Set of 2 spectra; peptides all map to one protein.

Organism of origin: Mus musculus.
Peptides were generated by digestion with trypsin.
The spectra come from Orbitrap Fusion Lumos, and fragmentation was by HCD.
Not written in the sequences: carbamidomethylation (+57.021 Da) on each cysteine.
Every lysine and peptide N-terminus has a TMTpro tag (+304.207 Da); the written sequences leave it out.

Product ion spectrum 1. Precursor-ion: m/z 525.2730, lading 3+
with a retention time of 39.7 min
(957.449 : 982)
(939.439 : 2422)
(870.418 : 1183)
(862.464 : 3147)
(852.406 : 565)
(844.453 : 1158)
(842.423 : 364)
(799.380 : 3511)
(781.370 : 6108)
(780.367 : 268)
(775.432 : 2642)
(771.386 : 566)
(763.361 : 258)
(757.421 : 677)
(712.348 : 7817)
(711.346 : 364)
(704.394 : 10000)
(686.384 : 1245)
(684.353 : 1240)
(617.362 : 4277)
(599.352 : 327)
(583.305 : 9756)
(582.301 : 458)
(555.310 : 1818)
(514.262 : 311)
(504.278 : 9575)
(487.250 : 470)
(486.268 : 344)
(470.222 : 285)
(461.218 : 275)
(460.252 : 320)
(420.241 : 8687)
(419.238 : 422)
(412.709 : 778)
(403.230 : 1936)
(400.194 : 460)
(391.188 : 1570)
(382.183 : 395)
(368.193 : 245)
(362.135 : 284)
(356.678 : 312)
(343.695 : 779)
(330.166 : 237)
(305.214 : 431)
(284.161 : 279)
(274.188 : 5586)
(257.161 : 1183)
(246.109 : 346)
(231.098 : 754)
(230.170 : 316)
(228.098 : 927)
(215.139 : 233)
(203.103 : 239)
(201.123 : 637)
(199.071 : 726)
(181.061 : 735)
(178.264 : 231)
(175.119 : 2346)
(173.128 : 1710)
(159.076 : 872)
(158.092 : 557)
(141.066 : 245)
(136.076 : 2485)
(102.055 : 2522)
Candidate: DYESASLTEVR 99%
Explained peaks: 102.055 immonium E | 136.076 immonium Y | 141.066 int SA-H2O | 158.092 y1-NH3+ | 159.076 int SA | 173.128 int SL-CO | 175.119 y1+ | 201.123 int SL | 203.103 int TE-CO | 215.139 int LT | 228.098 int SAS-H2O | 231.098 int TE | 246.109 int SAS | 257.161 y2-NH3+ | 274.188 y2+ | 305.214 cleaved tag | 330.166 int TEV | 343.695 y6-H2O++ | 403.230 y3+ | 420.241 b1+ | 486.268 y4-H2O+ | 487.250 y4-NH3+ | 504.278 y4+ | 555.310 a2+ | 583.305 b2+ | 599.352 y5-H2O+ | 617.362 y5+ | 684.353 a3+ | 686.384 y6-H2O+ | 704.394 y6+ | 712.348 b3+ | 757.421 y7-H2O+ | 771.386 a4+ | 775.432 y7+ | 781.370 b4-H2O+ | 799.380 b4+ | 842.423 a5+ | 844.453 y8-H2O+ | 852.406 b5-H2O+ | 862.464 y8+ | 870.418 b5+ | 939.439 b6-H2O+ | 957.449 b6+

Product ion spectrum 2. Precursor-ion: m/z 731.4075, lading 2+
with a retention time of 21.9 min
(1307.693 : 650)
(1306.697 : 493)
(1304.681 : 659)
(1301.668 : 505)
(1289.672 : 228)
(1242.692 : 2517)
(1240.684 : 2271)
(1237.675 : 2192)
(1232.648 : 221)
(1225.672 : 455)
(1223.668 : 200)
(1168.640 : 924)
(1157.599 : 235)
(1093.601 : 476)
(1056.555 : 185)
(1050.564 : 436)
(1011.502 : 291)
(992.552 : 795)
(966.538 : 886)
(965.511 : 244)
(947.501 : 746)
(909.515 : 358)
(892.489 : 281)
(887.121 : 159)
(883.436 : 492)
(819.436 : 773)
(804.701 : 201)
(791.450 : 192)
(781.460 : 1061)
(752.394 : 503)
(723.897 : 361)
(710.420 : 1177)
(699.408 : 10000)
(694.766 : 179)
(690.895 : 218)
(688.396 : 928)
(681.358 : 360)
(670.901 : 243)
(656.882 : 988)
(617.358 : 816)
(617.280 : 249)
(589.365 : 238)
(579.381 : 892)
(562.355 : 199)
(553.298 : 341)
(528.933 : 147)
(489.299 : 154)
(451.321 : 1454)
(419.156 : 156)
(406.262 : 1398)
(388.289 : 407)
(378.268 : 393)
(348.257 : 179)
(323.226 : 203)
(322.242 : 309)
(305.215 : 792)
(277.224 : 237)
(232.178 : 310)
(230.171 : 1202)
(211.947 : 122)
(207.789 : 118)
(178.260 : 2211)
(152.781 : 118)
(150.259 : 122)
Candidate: TM(+15.99)QAMQK 99%
Explained peaks: 305.215 cleaved tag | 378.268 a1+ | 406.262 b1+ | 451.321 y1+ | 489.299 b2-CH4SO+ | 553.298 b2+ | 562.355 y2-NH3+ | 579.381 y2+ | 617.358 b3-CH4SO+ | 681.358 b3+ | 688.396 b4-CH4SO+ | 699.408 prec-CH4SO++ | 710.420 y3+ | 752.394 b4+ | 781.460 y4+ | 819.436 b5-CH4SO+ | 883.436 b5+ | 892.489 y5-NH3+ | 909.515 y5+ | 947.501 b6-CH4SO+ | 992.552 y6-CH4SO+ | 1011.502 b6+ | 1056.555 y6+

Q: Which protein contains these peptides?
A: Alpha-actinin-2 (Actn2, Q9JI91).

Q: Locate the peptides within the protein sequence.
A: TMQAMQK (312-318), DYESASLTEVR (428-438).

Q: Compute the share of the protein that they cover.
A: 2% of the sequence (18 out of 894 residues).